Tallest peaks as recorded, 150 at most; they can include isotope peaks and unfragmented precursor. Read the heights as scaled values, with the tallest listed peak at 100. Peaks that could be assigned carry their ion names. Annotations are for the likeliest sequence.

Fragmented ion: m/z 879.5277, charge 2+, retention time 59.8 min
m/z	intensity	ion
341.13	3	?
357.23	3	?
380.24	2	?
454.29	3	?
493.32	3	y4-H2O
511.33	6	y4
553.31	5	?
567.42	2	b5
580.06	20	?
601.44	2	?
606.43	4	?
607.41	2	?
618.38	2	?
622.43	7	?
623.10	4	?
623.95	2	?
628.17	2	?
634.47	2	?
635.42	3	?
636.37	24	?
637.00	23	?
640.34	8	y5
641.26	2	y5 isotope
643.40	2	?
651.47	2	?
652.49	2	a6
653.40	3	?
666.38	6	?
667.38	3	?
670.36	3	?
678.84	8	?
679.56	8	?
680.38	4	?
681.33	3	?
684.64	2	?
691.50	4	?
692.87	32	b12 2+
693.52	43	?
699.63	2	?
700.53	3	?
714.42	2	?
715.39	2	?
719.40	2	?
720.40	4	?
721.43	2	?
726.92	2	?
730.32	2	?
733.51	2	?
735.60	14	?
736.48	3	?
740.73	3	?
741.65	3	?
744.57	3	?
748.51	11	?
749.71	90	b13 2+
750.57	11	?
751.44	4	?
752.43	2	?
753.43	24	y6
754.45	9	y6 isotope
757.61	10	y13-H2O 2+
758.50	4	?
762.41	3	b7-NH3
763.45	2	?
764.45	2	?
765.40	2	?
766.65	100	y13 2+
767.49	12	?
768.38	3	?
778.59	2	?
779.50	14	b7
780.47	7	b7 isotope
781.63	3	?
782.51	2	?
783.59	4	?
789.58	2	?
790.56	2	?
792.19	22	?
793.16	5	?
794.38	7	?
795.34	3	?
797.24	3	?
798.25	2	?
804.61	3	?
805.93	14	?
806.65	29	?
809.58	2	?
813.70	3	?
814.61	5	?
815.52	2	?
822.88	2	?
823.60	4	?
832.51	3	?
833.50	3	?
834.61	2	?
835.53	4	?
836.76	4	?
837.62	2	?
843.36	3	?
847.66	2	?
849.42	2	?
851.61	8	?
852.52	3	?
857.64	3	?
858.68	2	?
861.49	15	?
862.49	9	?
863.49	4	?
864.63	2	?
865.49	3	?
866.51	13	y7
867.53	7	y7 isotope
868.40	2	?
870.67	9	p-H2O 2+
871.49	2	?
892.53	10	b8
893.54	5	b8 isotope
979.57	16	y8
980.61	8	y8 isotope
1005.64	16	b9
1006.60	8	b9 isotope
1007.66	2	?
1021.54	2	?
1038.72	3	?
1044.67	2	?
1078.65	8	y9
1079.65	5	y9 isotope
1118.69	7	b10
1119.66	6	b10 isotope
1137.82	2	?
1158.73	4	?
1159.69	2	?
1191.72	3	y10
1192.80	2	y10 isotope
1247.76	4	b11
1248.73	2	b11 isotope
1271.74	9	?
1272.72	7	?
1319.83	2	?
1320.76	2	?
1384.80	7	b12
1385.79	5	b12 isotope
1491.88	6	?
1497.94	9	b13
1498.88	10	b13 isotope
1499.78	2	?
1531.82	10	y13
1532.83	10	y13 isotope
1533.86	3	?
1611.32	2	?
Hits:
* LLPDQLVLLLEHLLE (confidence 0.99)
PTMs: none
Formula: C83H140N18O23
Precursor error: +4.0 ppm
Explained intensity: 47%
Bonds covered: 10 of 14
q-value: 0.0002
Neutral mass: 1757.041 Da
Specificity: one end was not made by the enzyme

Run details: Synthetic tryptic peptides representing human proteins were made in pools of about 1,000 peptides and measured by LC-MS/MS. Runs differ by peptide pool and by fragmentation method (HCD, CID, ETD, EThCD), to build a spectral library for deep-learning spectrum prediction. Conditions of this sample: run type: standard; material: synthetic tryptic peptide pool. Peptides were fragmented with CID and the spectra were recorded on Orbitrap Fusion ETD. Expect fragment mass errors of up to 0.5 m/z. Source: synthetic peptides.